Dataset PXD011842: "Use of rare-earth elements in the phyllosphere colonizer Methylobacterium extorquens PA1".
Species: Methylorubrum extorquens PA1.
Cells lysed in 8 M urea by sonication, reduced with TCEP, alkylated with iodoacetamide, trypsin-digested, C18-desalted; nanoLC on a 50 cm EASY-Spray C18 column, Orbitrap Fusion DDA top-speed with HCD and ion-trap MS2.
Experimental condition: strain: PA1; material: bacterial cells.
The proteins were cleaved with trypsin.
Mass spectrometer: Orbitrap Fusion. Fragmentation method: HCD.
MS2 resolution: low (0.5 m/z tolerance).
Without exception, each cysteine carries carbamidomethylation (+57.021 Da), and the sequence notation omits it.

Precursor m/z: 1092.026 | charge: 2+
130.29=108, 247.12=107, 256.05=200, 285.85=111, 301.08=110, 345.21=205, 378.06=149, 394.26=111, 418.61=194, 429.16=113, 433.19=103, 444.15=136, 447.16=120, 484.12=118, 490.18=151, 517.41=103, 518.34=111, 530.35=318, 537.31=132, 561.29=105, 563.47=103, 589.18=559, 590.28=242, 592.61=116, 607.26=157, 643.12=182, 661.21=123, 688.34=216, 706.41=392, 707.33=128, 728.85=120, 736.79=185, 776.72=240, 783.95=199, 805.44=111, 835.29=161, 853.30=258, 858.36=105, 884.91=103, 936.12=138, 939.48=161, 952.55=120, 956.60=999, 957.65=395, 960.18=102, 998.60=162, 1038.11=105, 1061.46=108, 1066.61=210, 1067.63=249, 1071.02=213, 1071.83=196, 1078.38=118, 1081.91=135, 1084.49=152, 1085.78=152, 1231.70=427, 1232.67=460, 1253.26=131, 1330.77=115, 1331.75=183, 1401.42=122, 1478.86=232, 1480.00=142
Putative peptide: DFDGTAVFVFQPAEEGLGGAR (confidence 0.90)
Calculated mass: 2182.0331 Da; Share of listed intensity explained: 42%; Bonds covered: 7 of 20; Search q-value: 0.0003; Order not fixed by the main ion series: D1-A6, P12-E15, G16-R21
Peak identities: 518.34 = b5-H2O | 530.35 = y6 | 589.18 = b6-H2O | 590.28 = b6-H2O M+1 | 607.26 = b6 | 688.34 = b7-H2O | 706.41 = b7 | 707.33 = b7 M+1 | 853.30 = b8 | 952.55 = b9 | 956.60 = y10 | 957.65 = y10 M+1 | 1066.61 = y11-H2O | 1067.63 = y11-NH3 | 1084.49 = y11 | 1231.70 = y12 | 1330.77 = y13